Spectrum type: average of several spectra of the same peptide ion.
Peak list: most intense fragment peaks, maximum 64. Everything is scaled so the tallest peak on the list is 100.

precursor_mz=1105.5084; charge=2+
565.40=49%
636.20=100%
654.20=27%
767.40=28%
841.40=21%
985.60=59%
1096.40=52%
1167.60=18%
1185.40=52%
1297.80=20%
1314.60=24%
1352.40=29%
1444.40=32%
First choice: Q[Gln->pyro-Glu]EIQTALEEAEGSLEHEEGK (probable, 90%)
Modifications: cyclisation to pyroglutamate on Q1; Chemical formula: C92H144N24O39; Calculated mass: 2209.0023 Da; Bonds covered: 5 of 19
Peak labels:
636.20	b6-H2O
985.60	y9 or y18^2
1185.40	y11
565.40	b5-H2O
1352.40	b13-NH3
767.40	b7
654.20	b6
1314.60	y12
841.40	y7
1167.60	y11-H2O

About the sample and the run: Source organism: Danio rerio. The technique used to fragment the peptides was CID. Expect fragment mass errors of up to 0.5 m/z.